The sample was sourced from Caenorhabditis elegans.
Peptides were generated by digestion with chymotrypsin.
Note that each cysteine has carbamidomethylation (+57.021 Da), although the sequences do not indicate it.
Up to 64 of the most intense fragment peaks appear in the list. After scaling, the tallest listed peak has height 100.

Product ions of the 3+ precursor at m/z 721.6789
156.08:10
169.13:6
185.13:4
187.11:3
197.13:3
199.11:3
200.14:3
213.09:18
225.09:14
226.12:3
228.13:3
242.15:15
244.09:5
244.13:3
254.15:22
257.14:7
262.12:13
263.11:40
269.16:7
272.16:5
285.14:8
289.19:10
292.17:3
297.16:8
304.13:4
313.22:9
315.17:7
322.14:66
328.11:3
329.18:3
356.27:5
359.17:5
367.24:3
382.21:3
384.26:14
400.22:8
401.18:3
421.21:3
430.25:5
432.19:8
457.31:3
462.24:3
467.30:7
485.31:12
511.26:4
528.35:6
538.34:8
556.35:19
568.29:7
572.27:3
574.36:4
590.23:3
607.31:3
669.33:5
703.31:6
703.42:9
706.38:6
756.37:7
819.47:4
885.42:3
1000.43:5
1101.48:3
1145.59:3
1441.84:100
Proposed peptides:
#1 YKEVSVINETDESTGNQIH (probable, 90%)
PTMs: none; Calculated mass: 2162.0128 Da; Backbone bonds with an ion: 14 of 18; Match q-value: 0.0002; Protein: ATP synthase mitochondrial F1 complex assembly factor 2 (CELE_Y116A8C.27, Q9U2U3); Termini: one end was not made by the enzyme
Identified fragments:
156.08  y1
269.16  y2
511.26  y4
568.29  y5
669.33  y6
756.37  y7
885.42  y8
1000.43  y9
1101.48  y10
292.17  b2
421.21  b3
607.31  b5
706.38  b6
819.47  b7
1145.59  b10-H2O